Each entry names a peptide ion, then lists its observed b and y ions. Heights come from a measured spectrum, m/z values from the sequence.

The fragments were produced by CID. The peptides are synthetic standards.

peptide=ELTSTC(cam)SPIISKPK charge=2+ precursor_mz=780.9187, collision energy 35
243.134 : 17 b2
244.166 : 130 y2
344.182 : 32 b3
372.261 : 69 y3
431.214 : 15 b4
435.276 : 11 y8^2
459.293 : 379 y4
515.292 : 37 y9^2
532.261 : 21 b5
565.816 : 158 y10^2
572.377 : 263 y5
609.332 : 384 y11^2
659.340 : 16 b12^2
659.855 : 923 y12^2
685.461 : 25 y6
692.292 : 1000 b6
707.866 : 127 b13^2
716.397 : 281 y13^2
782.513 : 8 y7
869.545 : 394 y8
876.377 : 6 b8
989.461 : 56 b9
1029.576 : 527 y9
1102.545 : 92 b10
1130.624 : 263 y10
1189.577 : 58 b11
1217.656 : 218 y11
1317.672 : 96 b12
1318.703 : 154 y12
1414.725 : 43 b13
1431.788 : 7 y13

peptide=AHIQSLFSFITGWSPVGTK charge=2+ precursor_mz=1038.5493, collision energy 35
305.182 : 47 y3
322.187 : 167 b3
404.250 : 36 y4
450.246 : 106 b4
501.303 : 434 y5
516.269 : 21 b9^2
523.287 : 27 y10^2
537.278 : 106 b5
588.335 : 617 y6
596.822 : 28 y11^2
623.335 : 38 b11^2
640.338 : 15 y12^2
650.362 : 324 b6
744.885 : 62 b13^2
770.414 : 46 y14^2
774.414 : 215 y7
788.401 : 28 b14^2
797.430 : 564 b7
831.436 : 790 y8
836.928 : 68 b15^2
877.959 : 60 y16^2
884.462 : 278 b8
886.462 : 67 b16^2
932.484 : 991 y9
934.501 : 183 y17^2
965.497 : 183 b18^2
1003.031 : 201 y18^2
1031.531 : 85 b9
1045.568 : 183 y10
1144.615 : 690 b10
1192.636 : 526 y11
1245.663 : 508 b11
1279.668 : 1000 y12
1302.684 : 231 b12
1426.737 : 989 y13
1488.763 : 724 b13
1539.821 : 194 y14
1575.795 : 317 b14
1626.853 : 307 y15
1672.848 : 41 b15
1754.911 : 246 y16
1771.917 : 164 b16
1828.938 : 12 b17
1867.995 : 152 y17
1929.986 : 29 b18

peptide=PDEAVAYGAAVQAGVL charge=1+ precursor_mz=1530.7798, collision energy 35
487.287 : 2 y5
512.235 : 31 b5
583.272 : 47 b6
586.356 : 9 y6
657.393 : 3 y7
728.430 : 24 y8
746.336 : 89 b7
785.452 : 49 y9
803.357 : 35 b8
874.394 : 149 b9
945.431 : 287 b10
948.515 : 82 y10
1019.552 : 68 y11
1044.500 : 426 b11
1118.620 : 8 y12
1172.558 : 280 b12
1189.658 : 11 y13
1243.595 : 395 b13
1300.617 : 217 b14
1318.700 : 9 y14
1399.685 : 1000 b15
1433.727 : 7 y15

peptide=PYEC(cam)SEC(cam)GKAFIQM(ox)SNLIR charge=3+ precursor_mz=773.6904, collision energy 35
258.169 : 4 y4^2
261.123 : 78 b2
288.203 : 28 y2
375.202 : 8 y6^2
390.166 : 99 b3
401.287 : 31 y3
439.232 : 34 y7^2
495.774 : 31 y8^2
515.330 : 42 y4
550.197 : 79 b4
556.213 : 12 b9^2
569.308 : 29 y9^2
591.731 : 117 b10^2
602.362 : 166 y5
637.229 : 56 b5
665.266 : 138 b11^2
668.874 : 62 y11^2
697.385 : 110 y12^2
721.808 : 101 b12^2
749.397 : 304 y6
766.271 : 64 b6
777.400 : 14 y13^2
785.837 : 72 b13^2
841.921 : 117 y14^2
859.355 : 71 b14^2
877.456 : 378 y7
885.437 : 254 y15^2
902.871 : 31 b15^2
926.302 : 111 b7
959.892 : 54 b16^2
965.453 : 532 y16^2
983.323 : 37 b8
990.540 : 191 y8
1016.434 : 71 b17^2
1029.974 : 1000 y17^2
1072.976 : 35 b18^2
1111.506 : 333 y18^2
1137.609 : 108 y9
1182.455 : 55 b10
1208.646 : 87 y10
1329.524 : 50 b11
1336.741 : 6 y11
1393.762 : 6 y12
1442.608 : 58 b12
1553.793 : 2 y13
1570.667 : 4 b13
1682.835 : 1 y14
1717.702 : 1 b14
1769.867 : 2 y15
1804.734 : 1 b15

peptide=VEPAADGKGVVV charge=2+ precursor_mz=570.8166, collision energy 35
217.155 : 23 y2
229.118 : 44 b2
316.223 : 1 y3
326.171 : 2 b3
337.198 : 1 y7^2
373.245 : 1 y4
397.208 : 7 b4
408.235 : 1 y9^2
413.209 : 1 b9^2
456.761 : 1000 y10^2
462.743 : 21 b10^2
468.245 : 19 b5
501.340 : 2 y5
512.277 : 144 b11^2
521.282 : 8 y11^2
558.361 : 13 y6
583.272 : 11 b6
640.294 : 2 b7
673.388 : 15 y7
744.425 : 17 y8
768.389 : 4 b8
815.462 : 4 y9
825.410 : 2 b9
912.515 : 135 y10
924.479 : 73 b10
1023.547 : 14 b11
1041.557 : 1 y11

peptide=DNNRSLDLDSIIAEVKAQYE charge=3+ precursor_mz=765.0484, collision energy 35
230.077 : 1 b2
294.130 : 2 b5^2
311.124 : 127 y2
344.120 : 5 b3
350.672 : 1 b6^2
369.195 : 1 y6^2
408.186 : 1 b7^2
433.716 : 1 y7^2
439.182 : 8 y3
464.728 : 4 b8^2
469.235 : 3 y8^2
500.221 : 6 b4
510.219 : 46 y4
522.241 : 5 b9^2
525.777 : 15 y9^2
565.757 : 23 b10^2
582.319 : 3 y10^2
587.253 : 3 b5
622.299 : 104 b11^2
625.835 : 6 y11^2
638.314 : 123 y5
678.841 : 166 b12^2
683.348 : 9 y12^2
700.337 : 20 b6
714.360 : 147 b13^2
737.383 : 109 y6
778.881 : 102 b14^2
797.404 : 3 y14^2
815.364 : 18 b7
828.415 : 227 b15^2
853.946 : 3 y15^2
866.425 : 122 y7
892.463 : 125 b16^2
897.462 : 4 y16^2
927.981 : 102 b17^2
928.448 : 102 b8
937.463 : 137 y8
975.513 : 2 y17^2
992.011 : 1000 b18^2
1032.534 : 6 y18^2
1043.475 : 13 b9
1050.547 : 61 y9
1073.542 : 284 b19^2
1089.556 : 1 y19^2
1130.507 : 11 b10
1163.631 : 2 y10
1243.591 : 49 b11
1250.663 : 1 y11
1356.675 : 12 b12
1365.690 : 1 y12
1427.713 : 3 b13
1478.774 : 1 y13
1556.755 : 4 b14
1655.823 : 10 b15